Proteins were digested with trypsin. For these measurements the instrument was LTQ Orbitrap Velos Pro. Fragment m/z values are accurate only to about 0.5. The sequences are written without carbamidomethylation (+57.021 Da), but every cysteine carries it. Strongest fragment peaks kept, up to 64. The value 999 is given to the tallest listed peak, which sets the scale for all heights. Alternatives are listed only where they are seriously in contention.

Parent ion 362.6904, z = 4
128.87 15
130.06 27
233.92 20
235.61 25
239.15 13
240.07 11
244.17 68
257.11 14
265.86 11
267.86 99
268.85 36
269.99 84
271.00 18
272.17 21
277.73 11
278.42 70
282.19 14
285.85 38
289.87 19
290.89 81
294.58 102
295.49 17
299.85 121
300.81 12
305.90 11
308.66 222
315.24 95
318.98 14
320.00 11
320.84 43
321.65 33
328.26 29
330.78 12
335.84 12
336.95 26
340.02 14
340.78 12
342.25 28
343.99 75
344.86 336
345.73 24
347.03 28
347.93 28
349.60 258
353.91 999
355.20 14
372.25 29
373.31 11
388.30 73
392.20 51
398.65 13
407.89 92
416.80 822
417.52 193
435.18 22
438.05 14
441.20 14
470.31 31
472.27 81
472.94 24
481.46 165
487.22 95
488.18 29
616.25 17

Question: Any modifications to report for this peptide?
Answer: No, nothing to report.

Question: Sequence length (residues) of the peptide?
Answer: Peptide length = 13 residues.

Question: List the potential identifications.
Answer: KQDDEGSTSKKPK
Reliability: very high, 99%

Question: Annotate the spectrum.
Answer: 130.06 y1-NH3 | 308.66 b5^2 | 344.86 y6^2 | 388.30 y7^2 | 407.89 y8-H2O^2 | 416.80 y8^2 | 472.27 y9-H2O^2 | 481.46 y9^2 | 487.22 b4 | 488.18 b4 13C